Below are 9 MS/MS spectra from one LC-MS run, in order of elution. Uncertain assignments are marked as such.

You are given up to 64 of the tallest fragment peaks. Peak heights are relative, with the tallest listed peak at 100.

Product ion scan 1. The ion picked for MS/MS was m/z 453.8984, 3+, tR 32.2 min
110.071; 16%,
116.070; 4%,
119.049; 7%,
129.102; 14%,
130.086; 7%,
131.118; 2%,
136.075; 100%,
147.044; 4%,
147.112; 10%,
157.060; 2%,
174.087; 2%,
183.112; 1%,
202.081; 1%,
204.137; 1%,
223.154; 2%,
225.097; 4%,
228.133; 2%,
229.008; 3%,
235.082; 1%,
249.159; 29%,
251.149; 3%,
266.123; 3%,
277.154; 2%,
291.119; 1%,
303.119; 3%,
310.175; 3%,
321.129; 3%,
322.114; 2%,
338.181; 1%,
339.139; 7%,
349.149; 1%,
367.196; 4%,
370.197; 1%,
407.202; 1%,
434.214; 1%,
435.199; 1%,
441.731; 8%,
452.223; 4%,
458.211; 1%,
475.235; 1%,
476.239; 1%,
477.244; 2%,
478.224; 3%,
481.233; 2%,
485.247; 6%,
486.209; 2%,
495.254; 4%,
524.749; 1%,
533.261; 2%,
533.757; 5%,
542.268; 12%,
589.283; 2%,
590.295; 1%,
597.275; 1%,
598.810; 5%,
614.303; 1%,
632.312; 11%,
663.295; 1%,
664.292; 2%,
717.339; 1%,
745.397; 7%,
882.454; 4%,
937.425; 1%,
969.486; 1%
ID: HSNHLQYVSFK
Posterior probability: 0.75
Alternative assignments: HSNLHQYVSFK (0.10)
Two adjacent residues could be the other way round.
Precursor neutral mass: 1358.673 Da
Assignments, taking the likeliest candidate: 147.112 (y(1)) | 225.097 (b(2)) | 339.139 (b(3)) | 589.283 (b(5)) | 717.339 (b(6)) | 533.757 (b(9)(2+)) | 129.102 (y(1)-H2O) | 130.086 (y(1)-NH3) | 277.154 (y(2)-NH3) | 321.129 (b(3)-H2O) | 322.114 (b(3)-NH3) | 481.233 (b(8)-H2O(2+)) | 524.749 (b(9)-H2O(2+)) | 174.087 (internal-SN-CO) | 202.081 (internal-SN) | 223.154 (internal-HL-CO) | 251.149 (internal-HL) | 452.223 (internal-SNHL) | 478.224 (internal-QYVS) | 542.268 (internal-HLQY) | 110.071 (immonium H) | 136.075 (immonium Y)

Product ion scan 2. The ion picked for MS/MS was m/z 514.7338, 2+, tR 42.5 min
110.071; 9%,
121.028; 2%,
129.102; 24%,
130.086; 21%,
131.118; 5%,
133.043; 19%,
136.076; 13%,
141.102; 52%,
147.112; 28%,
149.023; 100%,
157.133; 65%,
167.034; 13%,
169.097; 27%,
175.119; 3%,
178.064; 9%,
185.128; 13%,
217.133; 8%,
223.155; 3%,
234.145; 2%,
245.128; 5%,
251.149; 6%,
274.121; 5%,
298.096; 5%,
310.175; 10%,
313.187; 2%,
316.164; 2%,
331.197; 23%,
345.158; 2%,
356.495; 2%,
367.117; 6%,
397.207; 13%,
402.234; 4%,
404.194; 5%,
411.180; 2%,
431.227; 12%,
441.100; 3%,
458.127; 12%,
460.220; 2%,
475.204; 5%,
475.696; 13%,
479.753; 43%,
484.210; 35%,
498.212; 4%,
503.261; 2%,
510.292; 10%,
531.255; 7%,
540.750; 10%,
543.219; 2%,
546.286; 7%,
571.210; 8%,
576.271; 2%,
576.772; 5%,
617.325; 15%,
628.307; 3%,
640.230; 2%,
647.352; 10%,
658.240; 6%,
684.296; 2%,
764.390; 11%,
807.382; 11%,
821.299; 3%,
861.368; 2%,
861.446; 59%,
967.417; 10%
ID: unassigned
Precursor neutral mass: 1027.453 Da
Seems to contain ions of: APPFAGSAPSK/2 at m/z 515.27, with 147.112 (y(1)) | 169.097 (b(2)) | 234.145 (y(2)) | 331.197 (y(3)) | 402.234 (y(4)) | 546.286 (y(6)) | 617.325 (y(7)) | 628.307 (b(7)) | 764.390 (y(8)) | 861.446 (y(9))

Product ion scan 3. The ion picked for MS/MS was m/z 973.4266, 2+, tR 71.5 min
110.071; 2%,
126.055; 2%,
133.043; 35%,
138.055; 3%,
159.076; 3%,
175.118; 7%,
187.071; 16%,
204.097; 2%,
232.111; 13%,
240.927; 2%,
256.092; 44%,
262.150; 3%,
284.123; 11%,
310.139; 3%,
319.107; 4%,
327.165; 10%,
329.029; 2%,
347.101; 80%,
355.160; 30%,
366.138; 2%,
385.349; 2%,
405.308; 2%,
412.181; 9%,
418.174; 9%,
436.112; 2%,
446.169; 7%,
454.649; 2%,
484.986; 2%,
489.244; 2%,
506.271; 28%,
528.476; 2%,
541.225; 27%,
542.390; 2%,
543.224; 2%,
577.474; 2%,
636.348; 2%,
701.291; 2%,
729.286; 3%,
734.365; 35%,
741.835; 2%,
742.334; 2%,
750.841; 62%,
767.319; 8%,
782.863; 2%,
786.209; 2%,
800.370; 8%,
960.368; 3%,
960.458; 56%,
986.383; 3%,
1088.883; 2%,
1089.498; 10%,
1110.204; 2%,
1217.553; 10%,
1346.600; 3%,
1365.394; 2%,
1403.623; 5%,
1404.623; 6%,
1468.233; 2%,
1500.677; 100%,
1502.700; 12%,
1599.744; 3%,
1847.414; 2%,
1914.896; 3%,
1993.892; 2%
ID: GEC(cam)VPGEQEPEPMPFSR
Posterior probability: 0.99
Alternative assignments: none found
Error: +2.1 ppm | Protein's organism: Equus caballus | Precursor neutral mass: 1944.839 Da
Assignments: 175.118 (y(1)) | 262.150 (y(2)) | 506.271 (y(4)) | 734.365 (y(6)) | 960.458 (y(8)) | 1089.498 (y(9)) | 1217.553 (y(10)) | 1346.600 (y(11)) | 1403.623 (y(12)) | 1500.677 (y(13)) | 750.841 (y(13)(2+)) | 1599.744 (y(14)) | 800.370 (y(14)(2+)) | 187.071 (b(2)) | 347.101 (b(3)) | 446.169 (b(4)) | 543.224 (b(5)) | 729.286 (b(7)) | 986.383 (b(9)) | 489.244 (y(4)-NH3) | 741.835 (y(13)-H2O(2+)) | 742.334 (y(13)-NH3(2+)) | 159.076 (a(2)) | 319.107 (a(3)) | 418.174 (a(4)) | 701.291 (a(7)) | 284.123 (internal-PGE) | 355.160 (internal-QEP) | 412.181 (internal-PGEQ) | 541.225 (internal-PGEQE) | 133.043 (immonium C(cam)) | 1404.623 (y(12)+i)

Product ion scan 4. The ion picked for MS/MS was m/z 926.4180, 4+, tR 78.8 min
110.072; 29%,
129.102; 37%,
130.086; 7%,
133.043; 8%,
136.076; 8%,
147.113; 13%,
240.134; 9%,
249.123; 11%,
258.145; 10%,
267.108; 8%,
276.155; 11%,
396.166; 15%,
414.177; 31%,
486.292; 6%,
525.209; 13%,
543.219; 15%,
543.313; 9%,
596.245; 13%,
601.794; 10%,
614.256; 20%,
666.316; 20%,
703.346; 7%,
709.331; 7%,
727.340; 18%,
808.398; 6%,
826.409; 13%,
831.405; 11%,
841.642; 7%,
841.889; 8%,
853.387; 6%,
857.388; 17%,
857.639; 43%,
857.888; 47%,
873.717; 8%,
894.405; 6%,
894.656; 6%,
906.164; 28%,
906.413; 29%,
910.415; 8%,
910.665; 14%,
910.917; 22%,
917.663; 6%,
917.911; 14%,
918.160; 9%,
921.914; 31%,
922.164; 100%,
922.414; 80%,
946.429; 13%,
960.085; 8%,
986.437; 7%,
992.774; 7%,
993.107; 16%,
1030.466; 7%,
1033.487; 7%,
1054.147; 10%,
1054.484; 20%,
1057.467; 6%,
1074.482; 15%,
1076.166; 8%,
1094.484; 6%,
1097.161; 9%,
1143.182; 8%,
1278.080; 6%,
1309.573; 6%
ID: EFHEAIVC(cam)VGMDKSEIM(ox)YTDEKQDQC(cam)GPLEK
Posterior probability: 0.60
Alternative assignments: EFHEAIVC(cam)VGM(ox)DKSEIMYTDEKQDQC(cam)GPLEK (0.40)
The peaks do not settle the modification site.
Protein's organism: Equus caballus | Precursor neutral mass: 3701.643 Da
Assignments, taking the likeliest candidate: 147.113 (y(1)) | 276.155 (y(2)) | 486.292 (y(4)) | 543.313 (y(5)) | 703.346 (y(6)) | 831.405 (y(7)) | 946.429 (y(8)) | 1074.482 (y(9)) | 601.794 (y(10)(2+)) | 666.316 (y(11)(2+)) | 1309.573 (y(22)(2+)) | 906.413 (y(23)(3+)) | 992.774 (y(25)(3+)) | 1030.466 (y(26)(3+)) | 1054.147 (y(27)(3+)) | 1097.161 (y(28)(3+)) | 857.388 (y(29)(4+)) | 414.177 (b(3)) | 543.219 (b(4)) | 614.256 (b(5)) | 727.340 (b(6)) | 826.409 (b(7)) | 986.437 (b(8)) | 129.102 (y(1)-H2O) | 130.086 (y(1)-NH3) | 258.145 (y(2)-H2O) | 1057.467 (y(9)-NH3) | 396.166 (b(3)-H2O) | 525.209 (b(4)-H2O) | 596.245 (b(5)-H2O) | 709.331 (b(6)-H2O) | 808.398 (b(7)-H2O) | 857.888 (b(15)-H2O(2+)) | 249.123 (a(2)) | 910.415 (precursor-CH4SO(4+)) | 921.914 (precursor-H2O(4+)) | 922.164 (precursor-NH3(4+)) | 267.108 (internal-HE) | 110.072 (immonium H) | 133.043 (immonium C(cam)) | 136.076 (immonium Y) | 857.639 (y(29)(4+)+i) | 910.665 (precursor-CH4SO(4+)+i) | 910.917 (precursor-CH4SO(4+)+2i) | 922.414 (precursor-NH3(4+)+i) | 993.107 (y(25)(3+)+i) | 1054.484 (y(27)(3+)+i)

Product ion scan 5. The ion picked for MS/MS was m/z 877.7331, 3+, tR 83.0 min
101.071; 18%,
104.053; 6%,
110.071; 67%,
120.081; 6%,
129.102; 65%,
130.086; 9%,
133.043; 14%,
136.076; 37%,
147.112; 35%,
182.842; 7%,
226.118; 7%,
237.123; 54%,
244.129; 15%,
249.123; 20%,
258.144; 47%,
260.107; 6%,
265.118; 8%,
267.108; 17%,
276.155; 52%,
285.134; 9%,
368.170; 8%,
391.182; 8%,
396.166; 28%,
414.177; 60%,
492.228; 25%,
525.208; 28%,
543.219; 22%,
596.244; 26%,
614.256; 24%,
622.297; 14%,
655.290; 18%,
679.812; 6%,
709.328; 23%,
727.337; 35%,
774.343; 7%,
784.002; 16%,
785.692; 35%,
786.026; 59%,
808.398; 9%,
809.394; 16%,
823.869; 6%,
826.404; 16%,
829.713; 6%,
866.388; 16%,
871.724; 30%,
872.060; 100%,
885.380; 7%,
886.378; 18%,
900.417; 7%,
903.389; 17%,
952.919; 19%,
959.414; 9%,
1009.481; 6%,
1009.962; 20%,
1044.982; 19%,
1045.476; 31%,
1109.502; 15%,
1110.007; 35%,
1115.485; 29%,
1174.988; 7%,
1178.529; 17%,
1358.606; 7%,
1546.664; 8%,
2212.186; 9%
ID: EFHEAIVC(cam)VGMDKSEIMYTDEK
Posterior probability: 0.99
Alternative assignments: none found
Error: +2.7 ppm | Protein's organism: Equus caballus | Precursor neutral mass: 2630.177 Da
Assignments: 147.112 (y(1)) | 276.155 (y(2)) | 391.182 (y(3)) | 492.228 (y(4)) | 655.290 (y(5)) | 1115.485 (y(9)) | 622.297 (y(10)(2+)) | 1358.606 (y(11)) | 679.812 (y(11)(2+)) | 1546.664 (y(13)) | 903.389 (y(15)(2+)) | 952.919 (y(16)(2+)) | 1044.982 (y(18)(2+)) | 1109.502 (y(19)(2+)) | 785.692 (y(20)(3+)) | 414.177 (b(3)) | 543.219 (b(4)) | 614.256 (b(5)) | 727.337 (b(6)) | 826.404 (b(7)) | 1178.529 (b(20)(2+)) | 129.102 (y(1)-H2O) | 130.086 (y(1)-NH3) | 258.144 (y(2)-H2O) | 396.166 (b(3)-H2O) | 525.208 (b(4)-H2O) | 596.244 (b(5)-H2O) | 709.328 (b(6)-H2O) | 808.398 (b(7)-H2O) | 249.123 (a(2)) | 871.724 (precursor-H2O(3+)) | 872.060 (precursor-NH3(3+)) | 237.123 (internal-YT-CO) | 244.129 (internal-DK) | 260.107 (internal-VC(cam)) | 265.118 (internal-YT) | 267.108 (internal-HE) | 285.134 (internal-FH) | 104.053 (immonium M) | 110.071 (immonium H) | 120.081 (immonium F) | 133.043 (immonium C(cam)) | 136.076 (immonium Y) | 786.026 (y(20)(3+)+i) | 1045.476 (y(18)(2+)+i) | 1110.007 (y(19)(2+)+i)

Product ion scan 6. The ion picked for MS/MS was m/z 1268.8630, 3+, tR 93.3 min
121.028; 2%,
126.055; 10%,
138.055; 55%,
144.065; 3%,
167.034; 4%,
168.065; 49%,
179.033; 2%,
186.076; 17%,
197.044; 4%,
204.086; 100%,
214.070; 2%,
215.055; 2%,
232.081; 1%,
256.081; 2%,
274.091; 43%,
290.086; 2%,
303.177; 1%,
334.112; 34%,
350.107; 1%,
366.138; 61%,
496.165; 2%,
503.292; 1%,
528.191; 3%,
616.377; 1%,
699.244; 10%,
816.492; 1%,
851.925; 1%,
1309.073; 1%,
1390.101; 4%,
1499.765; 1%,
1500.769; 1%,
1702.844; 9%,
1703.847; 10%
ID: no peptide assigned
Precursor neutral mass: 3803.567 Da

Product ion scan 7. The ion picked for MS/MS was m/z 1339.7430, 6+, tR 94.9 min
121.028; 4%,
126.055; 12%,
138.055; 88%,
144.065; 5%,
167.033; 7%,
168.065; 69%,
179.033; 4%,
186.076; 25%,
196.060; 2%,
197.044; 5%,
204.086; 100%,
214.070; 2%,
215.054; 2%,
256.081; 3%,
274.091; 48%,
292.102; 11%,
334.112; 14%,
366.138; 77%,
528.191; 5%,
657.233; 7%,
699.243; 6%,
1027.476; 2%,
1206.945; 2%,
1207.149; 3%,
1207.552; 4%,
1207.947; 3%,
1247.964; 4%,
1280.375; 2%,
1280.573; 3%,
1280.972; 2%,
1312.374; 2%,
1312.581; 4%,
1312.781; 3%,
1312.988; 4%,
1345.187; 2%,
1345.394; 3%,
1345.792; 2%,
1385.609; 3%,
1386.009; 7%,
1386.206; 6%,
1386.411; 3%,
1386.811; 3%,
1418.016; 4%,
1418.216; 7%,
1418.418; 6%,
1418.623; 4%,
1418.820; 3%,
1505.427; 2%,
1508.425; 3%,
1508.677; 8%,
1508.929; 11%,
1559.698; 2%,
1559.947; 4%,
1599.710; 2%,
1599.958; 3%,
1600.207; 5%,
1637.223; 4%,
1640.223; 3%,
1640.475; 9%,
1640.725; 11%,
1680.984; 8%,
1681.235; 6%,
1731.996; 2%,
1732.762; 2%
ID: no peptide assigned
Precursor neutral mass: 8032.414 Da

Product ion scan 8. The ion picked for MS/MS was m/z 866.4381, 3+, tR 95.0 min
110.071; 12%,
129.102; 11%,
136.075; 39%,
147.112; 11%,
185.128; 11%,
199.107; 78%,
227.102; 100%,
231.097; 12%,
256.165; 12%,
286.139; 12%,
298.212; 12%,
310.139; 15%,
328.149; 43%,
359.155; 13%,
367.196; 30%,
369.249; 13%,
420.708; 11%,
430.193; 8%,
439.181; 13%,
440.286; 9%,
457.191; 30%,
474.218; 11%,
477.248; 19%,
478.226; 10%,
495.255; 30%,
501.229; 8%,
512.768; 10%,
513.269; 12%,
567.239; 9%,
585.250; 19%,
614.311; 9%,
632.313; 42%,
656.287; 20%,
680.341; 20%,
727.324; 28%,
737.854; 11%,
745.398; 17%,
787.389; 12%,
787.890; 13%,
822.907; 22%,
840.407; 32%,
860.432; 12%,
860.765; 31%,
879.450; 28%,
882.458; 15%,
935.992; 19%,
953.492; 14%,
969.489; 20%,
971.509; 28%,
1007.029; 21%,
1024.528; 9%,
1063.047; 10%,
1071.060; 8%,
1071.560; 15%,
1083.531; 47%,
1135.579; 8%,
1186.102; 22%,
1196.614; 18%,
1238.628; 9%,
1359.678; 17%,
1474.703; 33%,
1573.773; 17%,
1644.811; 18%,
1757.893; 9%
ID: ESIHSIQGSIVSPHTAATNGGYSRK
Posterior probability: 0.45
Alternative assignments: none found
Precursor neutral mass: 2596.292 Da
Assignments: 147.112 (y(1)) | 882.458 (y(8)) | 953.492 (y(9)) | 477.248 (y(9)(2+)) | 1024.528 (y(10)) | 512.768 (y(10)(2+)) | 1359.678 (y(13)) | 680.341 (y(13)(2+)) | 1238.628 (b(12)) | 1573.773 (b(15)) | 787.389 (b(15)(2+)) | 1644.811 (b(16)) | 822.907 (b(16)(2+)) | 129.102 (y(1)-H2O) | 860.432 (precursor-H2O(3+)) | 860.765 (precursor-NH3(3+)) | 110.071 (immonium H) | 136.075 (immonium Y) | 513.269 (y(10)(2+)+i) | 787.890 (b(15)(2+)+i)

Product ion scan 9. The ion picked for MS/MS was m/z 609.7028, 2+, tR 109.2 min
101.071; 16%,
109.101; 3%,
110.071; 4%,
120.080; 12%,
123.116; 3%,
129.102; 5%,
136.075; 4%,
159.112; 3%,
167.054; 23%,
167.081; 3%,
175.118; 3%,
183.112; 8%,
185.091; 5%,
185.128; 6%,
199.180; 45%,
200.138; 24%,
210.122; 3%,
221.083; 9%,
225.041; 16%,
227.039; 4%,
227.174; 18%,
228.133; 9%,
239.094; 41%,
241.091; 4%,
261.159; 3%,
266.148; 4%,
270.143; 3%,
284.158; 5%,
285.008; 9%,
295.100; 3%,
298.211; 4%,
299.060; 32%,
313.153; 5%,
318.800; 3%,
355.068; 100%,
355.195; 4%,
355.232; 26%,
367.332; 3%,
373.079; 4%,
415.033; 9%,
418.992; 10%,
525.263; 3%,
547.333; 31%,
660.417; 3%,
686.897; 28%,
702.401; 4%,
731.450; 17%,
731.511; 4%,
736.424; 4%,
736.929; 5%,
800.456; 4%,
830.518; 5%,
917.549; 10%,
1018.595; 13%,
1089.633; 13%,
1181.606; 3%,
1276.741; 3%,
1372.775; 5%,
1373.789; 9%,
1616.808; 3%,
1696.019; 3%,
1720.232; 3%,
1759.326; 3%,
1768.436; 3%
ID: unassigned
Precursor neutral mass: 1217.391 Da

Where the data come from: Material from Equus caballus was analysed. Experimental condition: material: pregnant mare serum gonadotropin product; product: company D. The peptides result from digestion with trypsin. Tandem mass spectra were obtained on Q Exactive.